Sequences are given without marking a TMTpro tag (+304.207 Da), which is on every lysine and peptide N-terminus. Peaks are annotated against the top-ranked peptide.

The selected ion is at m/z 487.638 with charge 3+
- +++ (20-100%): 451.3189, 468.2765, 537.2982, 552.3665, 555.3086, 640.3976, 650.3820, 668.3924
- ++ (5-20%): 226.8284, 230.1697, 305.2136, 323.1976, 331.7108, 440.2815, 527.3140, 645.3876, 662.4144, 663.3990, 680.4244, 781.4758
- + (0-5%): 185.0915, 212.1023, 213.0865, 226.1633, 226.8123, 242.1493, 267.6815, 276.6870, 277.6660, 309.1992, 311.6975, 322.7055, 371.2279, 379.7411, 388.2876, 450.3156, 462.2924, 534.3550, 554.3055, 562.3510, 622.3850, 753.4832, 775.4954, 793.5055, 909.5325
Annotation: 451.3189 y1 +K, 226.1633 y1++, 552.3665 y2 +T, 276.6870 y2++, 680.4244 y3 +Q, 793.5055 y4 +I, 468.2765 b1 +Y, 555.3086 b2 +S, 668.3924 b3 +I, 781.4758 b4 +I, 909.5325 b5 +Q, 534.3550 y2-H2O, 267.6815 y2-H2O++, 662.4144 y3-H2O, 663.3990 y3-NH3, 331.7108 y3-H2O++, 775.4954 y4-H2O, 537.2982 b2-H2O, 650.3820 b3-H2O, 440.2815 a1, 527.3140 a2, 640.3976 a3, 753.4832 a4, 242.1493 internal IQ, 305.2136 cleaved tag
Best candidate: YSIIQTK, near certain, 99%
PTMs: only the fixed ones | Molecular formula: C55[13C]14H115N11[15N]4O18 | Monoisotopic mass: 1459.8896 Da

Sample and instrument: Protease for the digest: trypsin. The data come from Orbitrap Fusion Lumos.